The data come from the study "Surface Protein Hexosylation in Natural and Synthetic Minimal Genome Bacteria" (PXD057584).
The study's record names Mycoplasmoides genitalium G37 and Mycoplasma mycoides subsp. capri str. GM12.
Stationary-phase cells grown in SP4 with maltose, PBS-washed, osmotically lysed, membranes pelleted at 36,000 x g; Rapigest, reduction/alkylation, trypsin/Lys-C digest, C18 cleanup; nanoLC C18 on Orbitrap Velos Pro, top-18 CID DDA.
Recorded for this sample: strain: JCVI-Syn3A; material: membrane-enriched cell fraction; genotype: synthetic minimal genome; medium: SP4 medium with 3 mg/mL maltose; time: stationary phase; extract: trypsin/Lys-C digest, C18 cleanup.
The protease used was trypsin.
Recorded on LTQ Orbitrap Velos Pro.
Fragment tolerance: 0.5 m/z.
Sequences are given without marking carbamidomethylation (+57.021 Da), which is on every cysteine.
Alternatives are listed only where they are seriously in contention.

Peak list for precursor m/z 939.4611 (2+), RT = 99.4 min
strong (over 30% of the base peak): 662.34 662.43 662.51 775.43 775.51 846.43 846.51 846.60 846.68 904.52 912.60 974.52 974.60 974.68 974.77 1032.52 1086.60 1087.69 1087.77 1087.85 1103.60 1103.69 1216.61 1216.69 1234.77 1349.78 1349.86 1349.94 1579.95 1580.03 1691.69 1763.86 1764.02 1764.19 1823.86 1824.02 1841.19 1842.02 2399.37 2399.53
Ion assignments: y6 (662.43), y7 (775.43), y8 (846.51), y9 (974.68), y10 (1087.77), y11 (1234.77), y12 (1349.86), y14 (1580.03), y16 (1764.02), b8 (904.52), b9 (1032.52), b10 (1103.60), b11 (1216.69)
Possible sequences:
  NPSTEDFLQAIETVDAK: 0.99
Chemical formula: C81H128N20O31
Precursor mass error: +1.2 ppm
Share of listed intensity explained: 34%
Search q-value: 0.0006
From protein: DAK2 domain fusion YloV family protein (TS59_0528, A0AAE2JSV3)
Position in protein: 363-379
Precursor neutral mass: 1876.908 Da
Peptide ends: one end was not made by the enzyme